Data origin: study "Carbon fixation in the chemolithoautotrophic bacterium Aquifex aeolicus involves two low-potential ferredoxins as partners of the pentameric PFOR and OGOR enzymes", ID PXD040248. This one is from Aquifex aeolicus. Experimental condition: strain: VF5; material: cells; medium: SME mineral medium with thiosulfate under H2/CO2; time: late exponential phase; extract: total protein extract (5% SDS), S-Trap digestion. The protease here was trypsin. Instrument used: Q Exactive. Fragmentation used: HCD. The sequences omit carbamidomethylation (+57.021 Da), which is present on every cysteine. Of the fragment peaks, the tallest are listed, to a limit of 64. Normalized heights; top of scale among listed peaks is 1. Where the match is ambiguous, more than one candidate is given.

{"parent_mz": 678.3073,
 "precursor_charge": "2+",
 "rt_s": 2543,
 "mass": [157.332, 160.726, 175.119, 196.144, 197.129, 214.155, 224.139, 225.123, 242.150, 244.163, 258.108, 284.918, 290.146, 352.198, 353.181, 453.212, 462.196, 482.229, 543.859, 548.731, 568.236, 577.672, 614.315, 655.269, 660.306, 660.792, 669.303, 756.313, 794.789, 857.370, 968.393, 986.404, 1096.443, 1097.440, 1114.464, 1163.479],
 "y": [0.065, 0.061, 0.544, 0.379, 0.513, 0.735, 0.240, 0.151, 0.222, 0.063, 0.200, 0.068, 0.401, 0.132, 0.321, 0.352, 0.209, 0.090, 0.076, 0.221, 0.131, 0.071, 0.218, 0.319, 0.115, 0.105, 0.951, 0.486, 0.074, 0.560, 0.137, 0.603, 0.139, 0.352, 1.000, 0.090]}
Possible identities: {"QIQETTSDYDR": 0.99}
Formula: C55H86N16O24
Calculated mass: 1354.6001 Da
Mass error: -0.0 ppm
Bonds covered: 9 of 10
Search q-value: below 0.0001
Organism: Aquifex aeolicus
Annotated peaks: y1 (175.119), a2 (214.155), b2-H2O (224.139), b2-NH3 (225.123), b2 (242.150), internal-QE (258.108), y2 (290.146), b3-H2O (352.198), b3-NH3 (353.181), y3 (453.212), b4-NH3 (482.229), y9-H2O++ (548.731), y4 (568.236), y5 (655.269), prec-H2O++ (669.303), y6 (756.313), y7 (857.370), y8-H2O (968.393), y8 (986.404), y9-H2O (1096.443), y9-NH3 (1097.440), y9 (1114.464), b10-H2O (1163.479)